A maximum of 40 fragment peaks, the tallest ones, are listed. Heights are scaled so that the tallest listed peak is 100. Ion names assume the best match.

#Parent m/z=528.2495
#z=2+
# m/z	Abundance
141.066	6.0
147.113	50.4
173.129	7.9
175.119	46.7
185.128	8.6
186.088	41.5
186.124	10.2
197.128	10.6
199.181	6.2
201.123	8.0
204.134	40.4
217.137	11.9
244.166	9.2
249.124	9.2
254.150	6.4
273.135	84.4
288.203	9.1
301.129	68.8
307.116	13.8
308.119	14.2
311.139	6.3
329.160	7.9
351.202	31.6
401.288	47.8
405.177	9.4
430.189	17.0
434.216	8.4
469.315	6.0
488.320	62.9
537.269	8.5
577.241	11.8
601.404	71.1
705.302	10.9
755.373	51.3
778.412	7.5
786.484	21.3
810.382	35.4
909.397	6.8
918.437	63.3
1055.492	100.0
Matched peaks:
y1 +K 147.113
y2 +G 204.134
y3 +F 351.202
y6 +FEQ 755.373
y7 +Y 918.437
b2 +HY 301.129
b4 +FE 577.241
b5 +Q 705.302
b7 +FG 909.397
y2-H2O 186.124
b3-H2O 430.189
a2 273.135
parent 1055.492
internal YF 311.139
internal FEQ 405.177
Proposed sequence: HYFEQFGK
Match probability: 99%
Mods: none; Molecular formula: C51H66N12O13; Error: -2.6 ppm; Matched intensity: 54%; Protein match: RNA-binding protein Musashi homolog 1 (Msi1, Q61474); Organism: Mus musculus; Precursor neutral mass: 1054.484 Da; Residues whose order the peaks leave open: F3-E4

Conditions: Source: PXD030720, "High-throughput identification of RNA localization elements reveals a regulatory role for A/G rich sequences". Organism(s): Mus musculus. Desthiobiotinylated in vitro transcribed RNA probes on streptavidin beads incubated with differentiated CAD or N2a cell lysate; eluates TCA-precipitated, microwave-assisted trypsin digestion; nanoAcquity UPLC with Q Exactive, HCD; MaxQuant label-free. Sample details: material: RNA pull-down eluate from differentiated neuronal cell lysate; extract: desthiobiotinylated RNA affinity purification. Proteins were proteolysed with trypsin. The data come from Q Exactive HF. Where isotope peaks gave a fragment's charge, it was converted to its singly charged m/z.